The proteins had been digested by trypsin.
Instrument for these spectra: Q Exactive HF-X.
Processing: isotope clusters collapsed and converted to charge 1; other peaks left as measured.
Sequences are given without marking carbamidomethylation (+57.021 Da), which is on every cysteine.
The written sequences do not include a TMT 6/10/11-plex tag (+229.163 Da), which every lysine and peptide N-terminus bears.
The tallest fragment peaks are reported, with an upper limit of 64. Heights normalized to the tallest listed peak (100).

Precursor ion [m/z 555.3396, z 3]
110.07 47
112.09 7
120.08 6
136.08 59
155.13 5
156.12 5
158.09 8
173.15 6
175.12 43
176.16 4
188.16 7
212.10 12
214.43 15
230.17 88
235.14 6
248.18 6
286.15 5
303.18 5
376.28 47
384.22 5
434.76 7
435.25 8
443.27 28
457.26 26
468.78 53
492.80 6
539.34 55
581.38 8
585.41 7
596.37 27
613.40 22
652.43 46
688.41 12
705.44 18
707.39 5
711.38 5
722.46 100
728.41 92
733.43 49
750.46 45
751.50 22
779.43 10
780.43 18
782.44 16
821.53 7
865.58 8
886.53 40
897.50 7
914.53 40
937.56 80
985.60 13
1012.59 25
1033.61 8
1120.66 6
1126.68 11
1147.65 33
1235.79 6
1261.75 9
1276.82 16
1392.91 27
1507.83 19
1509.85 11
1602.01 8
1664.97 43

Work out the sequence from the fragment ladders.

Charge 3+ and m/z 555.3396 put the neutral mass of the precursor at 1662.997 Da.

The y ions, taken from the C-terminus, build up from water plus a proton (19.018):
y1 376.28: +357.26 = K(+229.16)
y2 539.34: +163.06 = Y
y3 652.43: +113.09 = L/I
y4 751.50: +99.07 = V
MH+ minus the last y ion: 912.50 = a gap of unknown composition

b fragments, read from the N-terminus, starting with one proton (1.007):
b(n) 613.40: +612.39 = a gap of unknown composition
b(n) 750.46: +137.06 = H
b(n) 1012.59: +262.13 = a mass that would fit V + Y
Final b -> MH+ less water: 633.40 = a gap of unknown composition

Given the precursor mass, the b ion at 750.46 and the y ion at 751.50 break bonds that are 163.05 apart: Y

Putting the steps together: [612.39]HYVLYK. This is not a full sequence. L is written for L/I.

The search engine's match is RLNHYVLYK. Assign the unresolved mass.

[+229.1629]-RLN accounts for the 612.39 gap (calc. 612.391).
The peptide's calculated mass is 1662.998 Da.

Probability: 0.99
Annotation: 722.46 a4, 230.17 tag ion, 136.08 imm. Y, 539.34 y2, 733.43 b4-NH3, 110.07 imm. H, 376.28 y1, 652.43 y3, 750.46 b4, 596.37 b3-NH3, 457.26 b5++, 1012.59 b6, 613.40 b3, 751.50 y4, 585.41 a3, 112.09 imm. R-NH3